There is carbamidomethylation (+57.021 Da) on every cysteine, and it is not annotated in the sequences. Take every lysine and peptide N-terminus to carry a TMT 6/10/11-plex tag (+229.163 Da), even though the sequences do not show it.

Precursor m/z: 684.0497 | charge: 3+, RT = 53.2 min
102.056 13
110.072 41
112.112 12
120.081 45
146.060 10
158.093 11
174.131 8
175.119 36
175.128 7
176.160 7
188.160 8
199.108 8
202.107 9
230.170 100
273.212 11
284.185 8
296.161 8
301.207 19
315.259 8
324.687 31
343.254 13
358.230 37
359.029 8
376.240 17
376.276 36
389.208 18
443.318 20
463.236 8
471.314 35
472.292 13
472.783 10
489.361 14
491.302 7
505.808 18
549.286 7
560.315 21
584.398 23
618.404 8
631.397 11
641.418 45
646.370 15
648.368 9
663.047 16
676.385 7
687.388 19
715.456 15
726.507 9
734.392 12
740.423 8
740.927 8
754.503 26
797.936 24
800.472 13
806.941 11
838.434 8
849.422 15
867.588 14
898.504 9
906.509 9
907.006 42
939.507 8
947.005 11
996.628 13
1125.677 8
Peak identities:
  376.28 y1 +K
  491.30 y2 +D
  463.24 y5^2 +M(diox)RD
  301.21 b1 +A
  358.23 b2 +G
  471.31 b3 +L
  584.40 b4 +L
  641.42 b5 +G
  754.50 b6 +L
  867.59 b7 +L
  996.63 b8 +E
  1125.68 b9 +E
  273.21 a1
  443.32 a3
  726.51 a6
  102.06 imm E
  230.17 intact tag
Candidate: AGLLGLLEEM(diox)RDDK
Estimated probability: 90%
Alternatives: none in contention
Modified residues: dioxidation on M10
Formula: C82[13C]8H154N20[15N]2O29S
Theoretical neutral mass: 2049.1182 Da
Mass error: +4.4 ppm
Share of listed intensity explained: 38%
Observed mass: 2049.127 Da
Order not shown by the fragments: M10-D12

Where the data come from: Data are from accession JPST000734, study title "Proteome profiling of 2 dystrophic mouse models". In terms of species, the sample is from Mus musculus. Proteome profiling of tibialis anterior muscle from wild-type C57BL/6 mice and two dystrophin-deficient Duchenne muscular dystrophy models (mdx and mdx52) at three ages, with three mice per group. Each age was analysed as one TMT10 set containing all three genotypes, then fractionated by peptide isoelectric focusing. Recorded for this sample: strain: C57BL/6 background; material: tibialis anterior muscle; health: mixed: healthy and Duchenne muscular dystrophy models; multiplexed genotypes: wild type, mdx, mdx52 (3 mice each); fraction: IEF fraction 37. The peptides come from proteins digested with trypsin. Peptides were fragmented with HCD and the spectra were recorded on Q Exactive.